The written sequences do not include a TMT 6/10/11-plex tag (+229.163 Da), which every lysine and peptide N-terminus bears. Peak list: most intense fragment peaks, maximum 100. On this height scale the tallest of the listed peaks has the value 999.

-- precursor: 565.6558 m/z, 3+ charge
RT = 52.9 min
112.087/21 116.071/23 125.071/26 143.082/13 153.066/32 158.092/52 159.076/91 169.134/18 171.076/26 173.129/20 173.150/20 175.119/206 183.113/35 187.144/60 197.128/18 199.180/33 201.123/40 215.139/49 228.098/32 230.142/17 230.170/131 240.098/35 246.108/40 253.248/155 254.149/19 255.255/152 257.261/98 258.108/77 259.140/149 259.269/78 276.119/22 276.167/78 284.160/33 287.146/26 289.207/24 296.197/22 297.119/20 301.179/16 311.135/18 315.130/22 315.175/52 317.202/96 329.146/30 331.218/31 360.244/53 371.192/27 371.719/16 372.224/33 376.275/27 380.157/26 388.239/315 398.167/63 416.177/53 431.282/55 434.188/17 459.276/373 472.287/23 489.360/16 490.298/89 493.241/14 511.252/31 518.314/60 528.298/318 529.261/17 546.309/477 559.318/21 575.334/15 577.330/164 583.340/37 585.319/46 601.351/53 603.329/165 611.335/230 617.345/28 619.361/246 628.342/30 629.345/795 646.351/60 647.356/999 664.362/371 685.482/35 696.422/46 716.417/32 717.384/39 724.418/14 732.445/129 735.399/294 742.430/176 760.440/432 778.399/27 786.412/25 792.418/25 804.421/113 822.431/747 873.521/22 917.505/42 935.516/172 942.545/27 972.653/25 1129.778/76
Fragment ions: 175.119: y1; 276.167: y2; 490.298: y4; 577.330: y5; 664.362: y6; 735.399: y7; 822.431: y8; 935.516: y9; 317.202: b1; 388.239: b2; 459.276: b3; 546.309: b4; 647.356: b5; 760.440: b6; 873.521: b7; 158.092: y1-NH3; 259.140: y2-NH3; 372.224: y3-NH3; 472.287: y4-H2O; 559.318: y5-H2O; 646.351: y6-H2O; 717.384: y7-H2O; 804.421: y8-H2O; 917.505: y9-H2O; 528.298: b4-H2O; 629.345: b5-H2O; 742.430: b6-H2O; 942.545: b8-H2O; 289.207: a1; 360.244: a2; 431.282: a3; 518.314: a4; 619.361: a5; 732.445: a6; 143.082: int AA; 159.076: int AS; 173.129: int IS-CO; 183.113: int IS-H2O; 187.144: int TL-CO; 197.128: int TL-H2O; 201.123: int IS; 215.139: int TL; 228.098: int SAS-H2O; 246.108: int SAS; 258.108: int SST-H2O; 276.119: int SST; 112.087: imm R-NH3; 230.170: intact tag
Peptide candidates: {"SAASTLISASSTITR": 0.99}
Modified residues: only the fixed ones
Theoretical neutral mass: 1693.9413 Da
Error: +2.5 ppm
Bond coverage: 13 of 14
Taxon: Pisum sativum
Observed mass: 1693.946 Da
Residues the ladder does not order: T12-I13

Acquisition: Organism of origin: Lathyrus oleraceus subsp. oleraceus. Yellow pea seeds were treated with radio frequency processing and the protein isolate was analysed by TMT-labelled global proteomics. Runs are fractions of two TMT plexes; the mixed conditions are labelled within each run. Sample conditions: material: seed protein isolate. The peptides come from proteins digested with trypsin. MS instrument: Q Exactive.